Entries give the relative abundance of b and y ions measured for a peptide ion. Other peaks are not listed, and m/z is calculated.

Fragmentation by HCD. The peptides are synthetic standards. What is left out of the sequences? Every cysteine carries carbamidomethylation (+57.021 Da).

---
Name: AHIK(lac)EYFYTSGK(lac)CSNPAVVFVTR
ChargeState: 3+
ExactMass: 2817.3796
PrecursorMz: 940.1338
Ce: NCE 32
msms:
  175.119: 11  # y1+
  209.103: 17  # b2+
  276.167: 18  # y2+
  322.187: 11  # b3+
  375.235: 17  # y3+
  407.708: 1  # b6++
  444.769: 11  # y8++
  481.243: 2  # b7++
  501.790: 1  # y9++
  522.303: 57  # y4+
  545.306: 1  # y10++
  562.774: 1  # b8++
  613.298: 4  # b9++
  621.372: 38  # y5+
  651.346: 13  # b5+
  656.814: 1  # b10++
  685.325: 1  # b11++
  720.440: 19  # y6+
  753.890: 2  # y13++
  785.383: 3  # b12++
  791.477: 14  # y7+
  814.409: 25  # b6+
  847.930: 1  # y15++
  888.530: 100  # y8+
  961.478: 29  # b7+
  1002.573: 14  # y9+
  1002.996: 1  # y17++
  1049.981: 1  # b17++
  1089.605: 31  # y10+
  1124.541: 13  # b8+
  1225.589: 7  # b9+
  1249.107: 1  # y20++
  1272.117: 1  # b21++
  1312.621: 4  # b10+
  1369.642: 4  # b11+
  1506.773: 3  # y13+
  1569.758: 4  # b12+

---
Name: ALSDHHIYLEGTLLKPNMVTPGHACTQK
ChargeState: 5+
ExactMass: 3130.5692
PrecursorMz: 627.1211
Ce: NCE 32
msms:
  147.113: 100  # y1+
  185.128: 32  # b2+
  272.160: 42  # b3+
  275.171: 8  # y2+
  331.156: 7  # b6++
  372.677: 18  # y6++
  376.219: 5  # y3+
  387.187: 35  # b4+
  387.698: 6  # b7++
  401.187: 7  # y7++
  449.714: 36  # y8++
  469.230: 23  # b8++
  500.237: 27  # y9++
  524.246: 3  # b5+
  525.772: 12  # b9++
  536.250: 11  # y4+
  607.287: 2  # y5+
  661.305: 53  # b6+
  669.328: 5  # b12++
  672.313: 12  # y12++
  678.687: 1  # b18+++
  694.687: 10  # y19+++
  711.710: 4  # b19+++
  720.840: 37  # y13++
  725.870: 14  # b13++
  732.382: 4  # y20+++
  745.393: 21  # b20+++
  774.389: 34  # b7+
  782.412: 3  # b14++
  801.367: 9  # y7+
  841.429: 21  # y15++
  842.437: 13  # b23+++
  898.420: 77  # y8+
  919.460: 2  # b25+++
  937.453: 7  # b8+
  999.468: 33  # y9+
  1041.527: 9  # y19++
  1337.648: 4  # b12+
  1440.672: 1  # y13+
  1568.767: 1  # y14+

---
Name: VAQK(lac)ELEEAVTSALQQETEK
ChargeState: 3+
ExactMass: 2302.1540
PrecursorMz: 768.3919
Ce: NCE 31
msms:
  147.113: 77  # y1+
  171.113: 8  # b2+
  189.105: 5  # y3++
  299.171: 17  # b3+
  371.211: 10  # b6++
  377.203: 49  # y3+
  435.732: 23  # b7++
  499.287: 51  # b4+
  500.253: 29  # b8++
  535.772: 24  # b9++
  567.786: 27  # y10++
  585.306: 16  # b10++
  617.320: 7  # y11++
  628.330: 60  # b5+
  634.304: 35  # y5+
  741.414: 39  # b6+
  762.363: 37  # y6+
  771.406: 9  # b14++
  835.436: 3  # b15++
  875.447: 67  # y7+
  899.465: 9  # b16++
  946.484: 35  # y8+
  1033.516: 71  # y9+
  1070.536: 100  # b9+
  1134.564: 34  # y10+
  1270.652: 3  # b11+
  1433.712: 8  # y13+

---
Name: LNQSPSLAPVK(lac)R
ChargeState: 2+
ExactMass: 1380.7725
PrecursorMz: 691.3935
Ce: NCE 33
msms:
  175.119: 11  # y1+
  228.134: 13  # b2+
  356.193: 9  # b3+
  375.235: 2  # y2+
  443.225: 6  # b4+
  470.285: 7  # y8++
  474.303: 1  # y3+
  571.356: 30  # y4+
  642.393: 20  # y5+
  740.394: 1  # b7+
  755.477: 5  # y6+
  811.431: 1  # b8+
  842.509: 9  # y7+
  939.562: 100  # y8+
  1026.594: 34  # y9+
  1154.653: 6  # y10+
  1268.696: 1  # y11+

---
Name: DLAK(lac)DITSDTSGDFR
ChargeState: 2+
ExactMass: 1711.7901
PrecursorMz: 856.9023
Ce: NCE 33
msms:
  175.119: 62  # y1+
  229.118: 62  # b2+
  300.155: 22  # b3+
  322.187: 87  # y2+
  500.271: 10  # b4+
  581.268: 8  # y5+
  615.298: 20  # b5+
  682.315: 41  # y6+
  797.342: 12  # y7+
  884.374: 44  # y8+
  985.422: 100  # y9+
  1098.506: 36  # y10+
  1213.533: 85  # y11+
  1276.590: 7  # b12+
  1413.649: 15  # y12+
  1484.686: 12  # y13+

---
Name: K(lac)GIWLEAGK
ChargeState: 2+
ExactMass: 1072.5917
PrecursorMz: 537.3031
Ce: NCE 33
msms:
  147.113: 16  # y1+
  204.134: 33  # y2+
  258.145: 81  # b2+
  259.153: 6  # y5++
  275.171: 64  # y3+
  371.229: 85  # b3+
  404.214: 46  # y4+
  408.734: 2  # y7++
  464.250: 4  # b8++
  517.298: 55  # y5+
  557.308: 11  # b4+
  670.392: 7  # b5+
  703.377: 100  # y6+
  799.435: 5  # b6+
  816.461: 41  # y7+
  870.472: 2  # b7+
  873.483: 78  # y8+
  927.493: 1  # b8+

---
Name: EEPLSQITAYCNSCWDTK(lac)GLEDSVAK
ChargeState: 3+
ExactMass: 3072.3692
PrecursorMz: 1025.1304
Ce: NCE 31
msms:
  147.113: 68  # y1+
  218.150: 43  # y2+
  259.092: 33  # b2+
  260.142: 1  # y5++
  317.218: 12  # y3+
  356.145: 32  # b3+
  404.250: 29  # y4+
  469.229: 21  # b4+
  509.774: 12  # y9++
  519.277: 36  # y5+
  556.261: 20  # b5+
  648.320: 62  # y6+
  684.320: 22  # b6+
  710.851: 6  # y12++
  761.404: 9  # y7+
  790.867: 10  # y13++
  797.404: 44  # b7+
  818.425: 100  # y8+
  834.383: 2  # y14++
  898.452: 12  # b8+
  1018.542: 46  # y9+
  1088.470: 1  # y18++
  1119.589: 24  # y10+
  1132.552: 9  # b10+
  1195.536: 5  # y20++
  1234.616: 23  # y11+
  1259.565: 9  # y21++
  1278.057: 2  # b21++
  1420.695: 6  # y12+
  1428.621: 4  # b24++
  2055.842: 1  # b17+

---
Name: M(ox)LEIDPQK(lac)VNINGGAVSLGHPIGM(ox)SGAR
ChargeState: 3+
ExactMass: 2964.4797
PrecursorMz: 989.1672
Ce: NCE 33
msms:
  175.119: 14  # y1+
  261.127: 94  # b2+
  303.178: 7  # y3+
  390.169: 100  # b3+
  390.210: 8  # y4+
  471.235: 4  # y9++
  503.253: 9  # b4+
  594.266: 15  # y6+
  618.280: 16  # b5+
  707.350: 4  # y7+
  713.367: 3  # y15++
  742.377: 9  # b12++
  798.899: 7  # y17++
  799.398: 14  # b14++
  804.403: 57  # y8+
  855.441: 5  # y18++
  912.463: 11  # y19++
  941.462: 6  # y9+
  961.997: 7  # y20++
  998.484: 17  # y10+
  1062.055: 4  # y21++
  1111.568: 8  # y11+
  1126.084: 3  # y22++
  1174.611: 16  # y23++
  1198.600: 18  # y12+
  1297.668: 6  # y13+
  1369.703: 9  # b11+
  1425.727: 4  # y15+
  1482.748: 5  # y16+
  1483.746: 11  # b12+
  1596.791: 13  # y17+
  1597.789: 15  # b14+
  1823.918: 6  # y19+

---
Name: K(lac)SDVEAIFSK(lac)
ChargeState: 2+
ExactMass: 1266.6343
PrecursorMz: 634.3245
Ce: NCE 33
msms:
  219.134: 4  # y1+
  288.155: 44  # b2+
  316.150: 3  # b5++
  403.182: 61  # b3+
  502.251: 11  # b4+
  766.398: 40  # y6+
  865.467: 26  # y7+
  962.483: 5  # b8+
  980.494: 86  # y8+
  1049.515: 9  # b9+
  1067.526: 100  # y9+